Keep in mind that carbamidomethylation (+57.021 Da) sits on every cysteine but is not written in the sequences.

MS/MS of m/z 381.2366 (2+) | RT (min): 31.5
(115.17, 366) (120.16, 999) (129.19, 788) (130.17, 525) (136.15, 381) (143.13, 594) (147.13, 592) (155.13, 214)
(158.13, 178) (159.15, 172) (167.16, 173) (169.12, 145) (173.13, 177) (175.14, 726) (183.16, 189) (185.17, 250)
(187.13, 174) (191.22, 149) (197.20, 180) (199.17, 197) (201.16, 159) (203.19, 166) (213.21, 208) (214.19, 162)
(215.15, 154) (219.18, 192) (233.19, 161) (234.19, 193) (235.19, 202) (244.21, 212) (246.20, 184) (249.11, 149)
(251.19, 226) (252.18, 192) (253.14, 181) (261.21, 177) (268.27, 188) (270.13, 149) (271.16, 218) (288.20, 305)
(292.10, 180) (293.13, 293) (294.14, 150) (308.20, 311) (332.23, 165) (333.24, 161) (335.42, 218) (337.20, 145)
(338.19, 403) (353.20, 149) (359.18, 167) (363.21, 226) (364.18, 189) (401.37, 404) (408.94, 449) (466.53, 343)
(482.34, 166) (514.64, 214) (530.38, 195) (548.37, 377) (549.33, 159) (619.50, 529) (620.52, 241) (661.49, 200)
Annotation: a2+ = 115.17, immonium F = 120.16, b2+ = 143.13, y1-NH3+ = 158.13, y1+ = 175.14, b3+ = 214.19, y2-NH3+ = 271.16, y2+ = 288.20, y3+ = 401.37, y4+ = 548.37, y4+ isotope = 549.33, y5+ = 619.50, y5+ isotope = 620.52
Suggested sequence: AAAFILR - firm
Mods: none | Elemental formula: C36H60N10O8 | Calculated monoisotopic mass: 760.4596 Da | Precursor error: -1.2 ppm | Bond coverage: 5 of 6 | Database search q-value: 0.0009 | Taxon: Exaiptasia diaphana

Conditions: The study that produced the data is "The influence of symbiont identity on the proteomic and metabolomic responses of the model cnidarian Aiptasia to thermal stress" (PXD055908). Sample origin: Exaiptasia diaphana. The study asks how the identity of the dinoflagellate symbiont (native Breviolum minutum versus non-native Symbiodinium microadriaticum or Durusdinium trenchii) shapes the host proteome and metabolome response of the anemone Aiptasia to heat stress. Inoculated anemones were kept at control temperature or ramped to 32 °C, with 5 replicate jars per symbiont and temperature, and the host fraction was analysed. Conditions of this sample: material: host tissue fraction (symbionts removed). The protein sample was treated with trypsin for digestion. Acquired on Orbitrap Fusion Lumos with HCD. MS2 resolution: low (0.5 m/z tolerance).